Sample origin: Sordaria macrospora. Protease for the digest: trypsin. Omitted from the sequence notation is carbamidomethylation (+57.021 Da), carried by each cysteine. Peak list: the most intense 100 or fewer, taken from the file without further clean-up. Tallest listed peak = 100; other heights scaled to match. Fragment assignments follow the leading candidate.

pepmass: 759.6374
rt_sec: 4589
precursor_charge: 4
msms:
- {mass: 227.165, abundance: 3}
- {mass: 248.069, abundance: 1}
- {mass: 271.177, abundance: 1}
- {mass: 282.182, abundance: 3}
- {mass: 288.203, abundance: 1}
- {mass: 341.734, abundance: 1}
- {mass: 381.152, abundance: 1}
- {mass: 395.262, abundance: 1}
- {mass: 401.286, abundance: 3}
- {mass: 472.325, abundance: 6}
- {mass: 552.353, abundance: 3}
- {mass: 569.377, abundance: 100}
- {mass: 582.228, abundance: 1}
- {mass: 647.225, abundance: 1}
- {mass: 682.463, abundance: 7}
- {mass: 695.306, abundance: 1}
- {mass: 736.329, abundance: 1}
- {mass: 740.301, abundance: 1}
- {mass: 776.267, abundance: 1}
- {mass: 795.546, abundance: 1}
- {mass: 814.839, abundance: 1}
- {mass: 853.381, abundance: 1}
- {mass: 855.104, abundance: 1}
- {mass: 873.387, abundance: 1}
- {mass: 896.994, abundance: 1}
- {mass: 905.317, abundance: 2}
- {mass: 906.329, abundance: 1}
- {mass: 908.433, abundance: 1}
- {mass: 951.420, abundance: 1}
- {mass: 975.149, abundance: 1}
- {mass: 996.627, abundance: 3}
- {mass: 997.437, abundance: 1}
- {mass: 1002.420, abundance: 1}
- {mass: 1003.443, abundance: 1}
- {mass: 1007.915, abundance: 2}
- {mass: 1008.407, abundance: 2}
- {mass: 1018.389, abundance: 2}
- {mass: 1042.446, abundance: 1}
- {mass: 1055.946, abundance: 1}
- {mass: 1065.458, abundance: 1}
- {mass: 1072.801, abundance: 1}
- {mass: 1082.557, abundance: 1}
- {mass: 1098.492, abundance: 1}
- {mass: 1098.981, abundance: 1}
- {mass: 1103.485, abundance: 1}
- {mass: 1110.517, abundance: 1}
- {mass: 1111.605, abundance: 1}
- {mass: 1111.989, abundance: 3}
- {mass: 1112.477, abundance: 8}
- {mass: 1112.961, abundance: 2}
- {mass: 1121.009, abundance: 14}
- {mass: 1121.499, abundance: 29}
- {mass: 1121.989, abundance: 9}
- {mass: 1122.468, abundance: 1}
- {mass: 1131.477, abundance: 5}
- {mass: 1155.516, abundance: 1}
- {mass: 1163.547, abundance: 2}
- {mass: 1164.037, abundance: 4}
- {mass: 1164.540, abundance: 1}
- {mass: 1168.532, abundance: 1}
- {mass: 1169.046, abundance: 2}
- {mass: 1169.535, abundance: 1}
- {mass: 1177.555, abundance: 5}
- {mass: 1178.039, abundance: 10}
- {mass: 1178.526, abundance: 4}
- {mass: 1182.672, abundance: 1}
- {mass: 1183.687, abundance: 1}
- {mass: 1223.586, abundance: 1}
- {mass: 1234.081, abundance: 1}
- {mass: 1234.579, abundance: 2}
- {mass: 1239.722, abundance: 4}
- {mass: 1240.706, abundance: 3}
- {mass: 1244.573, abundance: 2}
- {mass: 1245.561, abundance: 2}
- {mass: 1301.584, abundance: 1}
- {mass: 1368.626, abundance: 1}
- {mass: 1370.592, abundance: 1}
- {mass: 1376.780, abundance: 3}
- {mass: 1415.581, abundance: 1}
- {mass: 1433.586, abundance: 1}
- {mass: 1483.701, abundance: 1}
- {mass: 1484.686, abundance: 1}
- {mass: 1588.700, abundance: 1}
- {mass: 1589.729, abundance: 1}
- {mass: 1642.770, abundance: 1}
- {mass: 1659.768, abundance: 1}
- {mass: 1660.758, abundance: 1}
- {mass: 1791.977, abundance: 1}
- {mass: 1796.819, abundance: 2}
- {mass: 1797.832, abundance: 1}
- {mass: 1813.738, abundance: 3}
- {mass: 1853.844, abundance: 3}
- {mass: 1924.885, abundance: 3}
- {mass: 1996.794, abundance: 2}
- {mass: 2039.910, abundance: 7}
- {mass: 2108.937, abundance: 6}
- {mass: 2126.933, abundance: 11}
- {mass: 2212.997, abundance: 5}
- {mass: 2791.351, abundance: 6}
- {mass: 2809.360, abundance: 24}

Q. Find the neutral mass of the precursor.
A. 3034.520 Da, the result of (m/z minus 1.00728) times 4.

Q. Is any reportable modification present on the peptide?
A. No modification to report.

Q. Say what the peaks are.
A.
ion	m/z
internal SC	248.069
y2-NH3	271.177
internal LPA	282.182
y2	288.203
y6^2	341.734
internal HGAD	381.152
y3	401.286
y4	472.325
y5-NH3	552.353
y5	569.377
y6	682.463
b6	736.329
y7	795.546
b7	873.387
y9	996.627
b8	1002.420
a9	1103.485
b21-H2O^2	1111.989
b21-NH3^2	1112.477
b21^2	1121.009
b9	1131.477
b22-H2O^2	1168.532
b22-NH3^2	1169.046
b22^2	1177.555
y11	1182.672
b23^2	1234.081
y12	1239.722
b10	1244.573
b11	1301.584
b12-H2O	1370.592
y13	1376.780
b13-H2O	1483.701
b15	1659.768
b15 M+1	1660.758
y18	1791.977
b16	1796.819
b16 M+1	1797.832
b17	1853.844
b18	1924.885
b19	2039.910
b20-H2O	2108.937
b20	2126.933
y26-H2O	2791.351
y26	2809.360

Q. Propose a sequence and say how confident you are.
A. LISCFDHEEIGSLSAHGADSNLLPAILR (99%)

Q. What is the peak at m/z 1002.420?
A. You are looking at b8 at m/z 1002.420, which corresponds to the first 8 residues (LISCFDHE), charge 1+.

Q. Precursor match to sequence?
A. The deviation from the calculated m/z of 759.6368 is +0.7 ppm.

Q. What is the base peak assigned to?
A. The ion at m/z 569.377 is y5, corresponding to the last 5 residues (PAILR), charge 1+.

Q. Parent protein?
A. aspartyl aminopeptidase (SMACR_08078, A0A8S8ZSI8), residues 346 to 373.